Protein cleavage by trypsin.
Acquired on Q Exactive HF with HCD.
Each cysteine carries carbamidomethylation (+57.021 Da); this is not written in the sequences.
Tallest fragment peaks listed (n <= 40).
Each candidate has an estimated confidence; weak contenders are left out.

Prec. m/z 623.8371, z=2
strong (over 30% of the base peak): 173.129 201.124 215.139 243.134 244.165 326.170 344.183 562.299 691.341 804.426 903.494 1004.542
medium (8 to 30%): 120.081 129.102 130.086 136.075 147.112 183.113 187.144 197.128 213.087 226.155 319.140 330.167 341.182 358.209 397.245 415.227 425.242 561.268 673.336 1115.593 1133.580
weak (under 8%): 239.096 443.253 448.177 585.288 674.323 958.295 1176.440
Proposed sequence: IETVLEFGNPK
ID confidence: 99%
Molecular formula: C57H91N13O18
Calculated mass: 1245.6605 Da
Share of listed intensity explained: 88%
Measured neutral mass: 1245.660 Da
Residues whose order the peaks leave open: none
Peak assignments: 147.112 is y1, 244.165 is y2, 358.209 is y3, 415.227 is y4, 562.299 is y5, 691.341 is y6, 804.426 is y7, 903.494 is y8, 1004.542 is y9, 1133.580 is y10, 243.134 is b2, 344.183 is b3, 443.253 is b4, 129.102 is y1-H2O, 130.086 is y1-NH3, 226.155 is y2-H2O, 341.182 is y3-NH3, 673.336 is y6-H2O, 674.323 is y6-NH3, 326.170 is b3-H2O, 425.242 is b4-H2O, 215.139 is a2, 173.129 is internal-TV-CO, 183.113 is internal-TV-H2O, 201.124 is internal-TV, 319.140 is internal-FGN, 330.167 is internal-ETV, 120.081 is F immonium